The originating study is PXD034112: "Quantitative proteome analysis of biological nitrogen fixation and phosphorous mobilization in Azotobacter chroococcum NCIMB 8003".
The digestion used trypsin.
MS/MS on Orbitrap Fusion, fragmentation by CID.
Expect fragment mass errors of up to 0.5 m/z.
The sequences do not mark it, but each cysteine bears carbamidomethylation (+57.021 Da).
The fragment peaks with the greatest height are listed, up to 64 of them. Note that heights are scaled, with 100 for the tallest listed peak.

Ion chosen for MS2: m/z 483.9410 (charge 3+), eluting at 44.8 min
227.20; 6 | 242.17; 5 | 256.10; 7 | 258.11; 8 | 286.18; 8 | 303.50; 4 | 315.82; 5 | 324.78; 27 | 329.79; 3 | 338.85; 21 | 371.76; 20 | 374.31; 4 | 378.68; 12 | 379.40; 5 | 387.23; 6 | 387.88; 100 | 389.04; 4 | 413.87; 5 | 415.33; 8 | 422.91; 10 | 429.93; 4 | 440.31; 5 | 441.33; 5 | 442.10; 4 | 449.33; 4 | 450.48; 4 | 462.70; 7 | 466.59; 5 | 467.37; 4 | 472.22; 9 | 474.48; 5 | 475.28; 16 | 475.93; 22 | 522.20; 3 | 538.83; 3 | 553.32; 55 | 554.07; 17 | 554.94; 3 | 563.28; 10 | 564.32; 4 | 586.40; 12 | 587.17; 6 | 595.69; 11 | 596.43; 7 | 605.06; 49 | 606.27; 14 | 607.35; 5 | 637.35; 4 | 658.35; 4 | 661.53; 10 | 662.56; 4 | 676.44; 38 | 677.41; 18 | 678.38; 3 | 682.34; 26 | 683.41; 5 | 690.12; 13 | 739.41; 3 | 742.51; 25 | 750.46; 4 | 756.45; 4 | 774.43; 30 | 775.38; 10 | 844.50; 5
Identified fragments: y7++ 387.88, y11++ 605.06, b7 676.44, y7 774.43, b7++ 338.85, y4 475.28, y13++ 690.12, b12-H2O++ 586.40, b12++ or y11-H2O++ 595.69, b9++ 422.91, y7 iso1 775.38, y12++ 661.53, b3 242.17, b9 844.50, y3 374.31, b11++ 538.83
Sequence: AGLPHTVPAMTLNK
Conf.: 99%
Modifications: none
Molecular formula: C64H108N18O18S
Error: +13.9 ppm
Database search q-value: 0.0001
Residues the ladder does not order: P4-V7, P8-A9, L12-K14